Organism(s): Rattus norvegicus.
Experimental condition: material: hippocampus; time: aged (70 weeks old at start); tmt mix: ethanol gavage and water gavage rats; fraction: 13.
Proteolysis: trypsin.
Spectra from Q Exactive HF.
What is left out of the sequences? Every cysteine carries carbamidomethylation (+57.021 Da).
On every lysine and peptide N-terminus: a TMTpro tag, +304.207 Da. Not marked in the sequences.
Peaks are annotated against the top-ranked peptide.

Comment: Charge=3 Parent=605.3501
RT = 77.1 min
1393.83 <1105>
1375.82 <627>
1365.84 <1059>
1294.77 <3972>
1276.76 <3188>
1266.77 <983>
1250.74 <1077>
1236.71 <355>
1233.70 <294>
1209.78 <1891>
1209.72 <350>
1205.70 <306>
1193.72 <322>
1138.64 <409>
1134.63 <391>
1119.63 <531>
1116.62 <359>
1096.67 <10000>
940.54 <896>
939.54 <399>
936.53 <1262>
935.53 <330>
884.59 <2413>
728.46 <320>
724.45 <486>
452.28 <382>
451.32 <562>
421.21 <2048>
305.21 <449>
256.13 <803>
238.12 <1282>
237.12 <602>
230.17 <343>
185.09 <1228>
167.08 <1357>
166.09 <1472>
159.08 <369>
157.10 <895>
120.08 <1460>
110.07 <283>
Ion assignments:
166.09  y1 +F
237.12  y2 +A
421.21  y4 +PS
452.28  b1 +F
884.59  b2 +K
1096.67  b4 +PD
1193.72  b5 +P
1294.77  b6 +T
1393.83  b7 +V
1276.76  b6-H2O
1375.82  b7-H2O
1266.77  a6
1365.84  a7
157.10  PS-CO internal
159.08  SA internal
167.08  PS-H2O internal
185.09  PS internal
238.12  PSA-H2O internal
256.13  PSA internal
120.08  Imm-F
305.21  whole tag
Top candidate: FKPDPTVPSAF, secure, 99%
Modifications: only the fixed ones
Precursor error: +0.7 ppm
Backbone bonds with an ion: 8 of 10
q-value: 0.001
Source protein: Exo/endonuclease G (Exog, A0ABK0LY75)
Organism: Rattus norvegicus
Cleavage: one end was not made by the enzyme